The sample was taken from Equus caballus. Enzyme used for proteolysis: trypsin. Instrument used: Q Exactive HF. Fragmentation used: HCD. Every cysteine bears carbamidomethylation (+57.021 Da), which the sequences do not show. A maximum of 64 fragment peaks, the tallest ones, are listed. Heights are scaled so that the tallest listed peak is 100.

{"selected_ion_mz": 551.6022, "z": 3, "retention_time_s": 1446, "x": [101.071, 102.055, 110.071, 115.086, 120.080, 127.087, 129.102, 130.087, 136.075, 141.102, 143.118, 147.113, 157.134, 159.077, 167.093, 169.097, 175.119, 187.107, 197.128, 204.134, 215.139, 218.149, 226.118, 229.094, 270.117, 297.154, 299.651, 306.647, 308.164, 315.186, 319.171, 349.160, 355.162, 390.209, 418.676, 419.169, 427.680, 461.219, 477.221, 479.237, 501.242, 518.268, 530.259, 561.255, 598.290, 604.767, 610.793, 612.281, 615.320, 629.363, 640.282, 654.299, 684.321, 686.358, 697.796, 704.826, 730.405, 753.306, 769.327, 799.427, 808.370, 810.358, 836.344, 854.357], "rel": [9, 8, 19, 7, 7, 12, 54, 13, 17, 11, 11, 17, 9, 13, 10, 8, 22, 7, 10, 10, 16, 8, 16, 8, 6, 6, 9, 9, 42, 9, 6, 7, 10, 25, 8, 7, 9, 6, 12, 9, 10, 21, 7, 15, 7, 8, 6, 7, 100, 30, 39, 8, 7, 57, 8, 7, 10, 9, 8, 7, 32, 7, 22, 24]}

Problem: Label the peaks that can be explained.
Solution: [(175.119, "y1"), (319.171, "y3"), (390.209, "y4"), (518.268, "y5"), (615.320, "y6"), (308.164, "y6++"), (686.358, "y7"), (229.094, "b2"), (479.237, "b4"), (753.306, "b6"), (854.357, "b7"), (427.680, "b7++"), (501.242, "y5-NH3"), (598.290, "y6-NH3"), (299.651, "y6-NH3++"), (836.344, "b7-H2O"), (418.676, "b7-H2O++"), (419.169, "b7-NH3++"), (141.102, "internal-AP-CO"), (169.097, "internal-AP"), (197.128, "internal-TI-H2O"), (215.139, "internal-TI"), (226.118, "internal-PQ"), (297.154, "internal-APQ"), (101.071, "Imm-Q"), (110.071, "Imm-H")]

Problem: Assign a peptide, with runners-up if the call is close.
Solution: NNIHCNTIAPQAGSR 99%

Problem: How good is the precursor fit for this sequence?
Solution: Calculation gives m/z 551.6022, hence an error of -0.1 ppm.